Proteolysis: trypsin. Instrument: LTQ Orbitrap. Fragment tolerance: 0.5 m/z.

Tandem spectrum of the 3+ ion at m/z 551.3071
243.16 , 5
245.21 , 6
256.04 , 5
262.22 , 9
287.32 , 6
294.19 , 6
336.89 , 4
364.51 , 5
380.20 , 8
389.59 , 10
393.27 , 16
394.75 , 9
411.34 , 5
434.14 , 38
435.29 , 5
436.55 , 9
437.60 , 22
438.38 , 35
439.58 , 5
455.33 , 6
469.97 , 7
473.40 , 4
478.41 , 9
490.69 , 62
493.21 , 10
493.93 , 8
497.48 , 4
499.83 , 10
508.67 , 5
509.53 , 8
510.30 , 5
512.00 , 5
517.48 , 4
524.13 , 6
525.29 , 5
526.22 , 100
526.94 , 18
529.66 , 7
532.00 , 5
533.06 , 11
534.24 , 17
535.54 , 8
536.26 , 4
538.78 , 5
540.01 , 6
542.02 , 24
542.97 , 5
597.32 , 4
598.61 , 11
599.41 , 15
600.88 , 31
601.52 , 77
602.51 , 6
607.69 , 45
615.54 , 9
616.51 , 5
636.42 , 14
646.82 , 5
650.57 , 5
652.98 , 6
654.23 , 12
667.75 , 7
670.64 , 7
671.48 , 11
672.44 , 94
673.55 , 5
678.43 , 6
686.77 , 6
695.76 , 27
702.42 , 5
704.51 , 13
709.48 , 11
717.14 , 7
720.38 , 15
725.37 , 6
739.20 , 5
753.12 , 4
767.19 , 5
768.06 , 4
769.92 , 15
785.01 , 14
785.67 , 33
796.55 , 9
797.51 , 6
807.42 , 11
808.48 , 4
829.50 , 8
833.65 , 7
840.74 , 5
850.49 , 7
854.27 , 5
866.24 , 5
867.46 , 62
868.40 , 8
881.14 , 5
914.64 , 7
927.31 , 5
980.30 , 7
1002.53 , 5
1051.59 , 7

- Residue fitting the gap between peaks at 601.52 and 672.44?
  The gap comes to 70.92. The residue that fits is alanine (A), residue mass 71.04.

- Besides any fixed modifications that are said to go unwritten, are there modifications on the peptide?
  Yes, specifically a heavy SILAC label on K16.

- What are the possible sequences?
  IVNEPTAAAIAYGLDK[Label:13C(6)]
Confidence: 0.99
Other possibilities: -

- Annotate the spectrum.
  y7++ = 393.27, b9++ = 434.14, y4 = 438.38, b10++ = 490.69, y10++ = 499.83, b11++ = 526.22, y5 = 601.52, y5 isotope = 602.51, b12++ = 607.69, b13++ or b6-H2O = 636.42, y6 = 672.44, y6 isotope = 673.55, y14++ = 720.38, b7 = 725.37, y15++ = 769.92, y7 = 785.67, b8 = 796.55, b8 isotope = 797.51, b9 = 867.46, b9 isotope = 868.40, b11 = 1051.59

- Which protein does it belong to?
  Endoplasmic reticulum chaperone BiP (KAR2, P16474), residues 218 to 233.

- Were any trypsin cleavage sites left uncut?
  Missed sites: 0.

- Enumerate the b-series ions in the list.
  b7, b8, b9, b10, b11 and b12.

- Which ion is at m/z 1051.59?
  It is b11 at m/z 1051.59: the first 11 residues (IVNEPTAAAIA), charge 1+.